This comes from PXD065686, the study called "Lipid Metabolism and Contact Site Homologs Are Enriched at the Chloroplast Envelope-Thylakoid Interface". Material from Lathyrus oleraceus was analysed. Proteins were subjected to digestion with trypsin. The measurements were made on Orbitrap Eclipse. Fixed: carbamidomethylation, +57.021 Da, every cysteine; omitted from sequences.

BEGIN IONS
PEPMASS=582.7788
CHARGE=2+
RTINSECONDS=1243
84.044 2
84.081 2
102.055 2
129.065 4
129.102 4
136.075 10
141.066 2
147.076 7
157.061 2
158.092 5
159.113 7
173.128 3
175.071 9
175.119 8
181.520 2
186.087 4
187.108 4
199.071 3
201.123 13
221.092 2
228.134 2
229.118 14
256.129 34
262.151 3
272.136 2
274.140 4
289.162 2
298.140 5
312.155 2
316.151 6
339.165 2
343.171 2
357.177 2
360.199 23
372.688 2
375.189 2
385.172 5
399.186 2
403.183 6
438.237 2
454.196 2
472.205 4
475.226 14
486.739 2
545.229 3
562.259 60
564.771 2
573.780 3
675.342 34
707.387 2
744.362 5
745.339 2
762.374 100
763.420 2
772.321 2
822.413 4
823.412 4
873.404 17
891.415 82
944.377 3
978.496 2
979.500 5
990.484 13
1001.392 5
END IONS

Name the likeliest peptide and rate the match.
SSVESLSDANR (very strong)

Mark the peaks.
84.044: Imm-E-H2O
102.055: Imm-E
147.076: a2
157.061: b2-H2O
158.092: y1-NH3
159.113: internal SV-CO
173.128: internal SL-CO
175.071: b2
175.119: y1
186.087: internal AN
187.108: internal SV
201.123: internal SL
229.118: internal VE
256.129: b3-H2O
272.136: y2-NH3
274.140: b3
289.162: y2
298.140: internal SVE-H2O
316.151: internal SVE
343.171: y3-NH3
360.199: y3
372.688: y7-H2O++
375.189: a4
385.172: b4-H2O
403.183: b4
472.205: b5-H2O
475.226: y4
486.739: y9-H2O++
545.229: y5-NH3
562.259: y5
675.342: y6
744.362: y7-H2O
762.374: y7
873.404: y8-H2O
891.415: y8
990.484: y9